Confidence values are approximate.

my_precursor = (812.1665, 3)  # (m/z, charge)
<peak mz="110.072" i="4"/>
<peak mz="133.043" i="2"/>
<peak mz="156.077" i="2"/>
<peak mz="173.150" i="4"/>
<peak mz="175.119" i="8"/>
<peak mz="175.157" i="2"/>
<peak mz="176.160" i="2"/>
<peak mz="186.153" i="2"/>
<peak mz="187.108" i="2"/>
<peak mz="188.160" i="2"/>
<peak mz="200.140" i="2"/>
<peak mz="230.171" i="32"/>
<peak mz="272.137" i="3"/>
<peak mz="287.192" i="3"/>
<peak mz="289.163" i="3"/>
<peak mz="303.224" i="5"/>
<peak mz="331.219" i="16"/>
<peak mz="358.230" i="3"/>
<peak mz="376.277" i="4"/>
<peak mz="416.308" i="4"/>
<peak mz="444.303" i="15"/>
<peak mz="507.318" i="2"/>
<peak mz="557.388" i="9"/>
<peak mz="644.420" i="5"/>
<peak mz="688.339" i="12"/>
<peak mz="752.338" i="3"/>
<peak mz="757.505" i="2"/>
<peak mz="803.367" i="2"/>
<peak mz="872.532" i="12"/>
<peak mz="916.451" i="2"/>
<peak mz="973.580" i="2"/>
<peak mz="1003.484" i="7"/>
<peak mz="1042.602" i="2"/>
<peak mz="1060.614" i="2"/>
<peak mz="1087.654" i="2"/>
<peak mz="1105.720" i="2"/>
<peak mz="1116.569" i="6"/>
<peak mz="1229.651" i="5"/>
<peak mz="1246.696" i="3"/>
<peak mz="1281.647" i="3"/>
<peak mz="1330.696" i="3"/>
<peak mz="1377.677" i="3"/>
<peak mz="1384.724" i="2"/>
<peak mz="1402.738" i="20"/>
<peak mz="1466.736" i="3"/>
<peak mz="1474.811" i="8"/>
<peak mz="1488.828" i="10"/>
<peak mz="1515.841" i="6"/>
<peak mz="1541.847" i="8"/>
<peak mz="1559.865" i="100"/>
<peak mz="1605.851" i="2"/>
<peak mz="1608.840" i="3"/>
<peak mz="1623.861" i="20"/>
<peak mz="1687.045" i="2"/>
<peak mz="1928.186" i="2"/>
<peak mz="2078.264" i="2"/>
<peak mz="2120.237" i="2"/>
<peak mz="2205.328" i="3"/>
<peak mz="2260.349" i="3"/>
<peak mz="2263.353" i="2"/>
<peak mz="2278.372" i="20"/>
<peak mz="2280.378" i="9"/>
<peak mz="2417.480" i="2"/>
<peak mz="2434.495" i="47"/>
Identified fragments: y1 (376.28) | y2 (507.32) | y5 (1105.72) | b1 (358.23) | b6 (1087.65) | b9 (1687.05) | b11 (1928.19) | parent (2434.50) | whole tag (230.17)
Sequence: (+229.16)-QAAK(+229.16)TEIEK(+229.16)LQMK(+229.16)
Certainty: highly likely
PTMs: a TMT 6/10/11-plex tag on the N-terminus, a TMT 6/10/11-plex tag on K4, a TMT 6/10/11-plex tag on K9 and a TMT 6/10/11-plex tag on K13; Formula: C97[13C]16H196N22[15N]4O29S; Calculated mass: 2433.4800 Da; Precursor mass error: -1.0 ppm; Bonds covered: 6 of 12; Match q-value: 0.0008; Source protein: Proteasome subunit alpha type-3 (PSMA3, P25788); Protein positions: 171-183; Observed mass: 2433.478 Da

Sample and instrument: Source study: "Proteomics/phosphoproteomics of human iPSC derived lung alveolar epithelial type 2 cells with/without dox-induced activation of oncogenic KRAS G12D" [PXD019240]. Sampled organism(s): Homo sapiens. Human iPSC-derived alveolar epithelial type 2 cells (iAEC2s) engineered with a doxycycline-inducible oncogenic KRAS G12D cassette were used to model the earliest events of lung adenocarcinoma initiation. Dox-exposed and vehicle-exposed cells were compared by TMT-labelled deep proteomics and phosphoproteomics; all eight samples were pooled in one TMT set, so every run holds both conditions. Proteolytic enzyme: trypsin. MS used: Q Exactive HF-X. Fragment m/z values are singly charged equivalents where a charge could be assigned, and as recorded otherwise.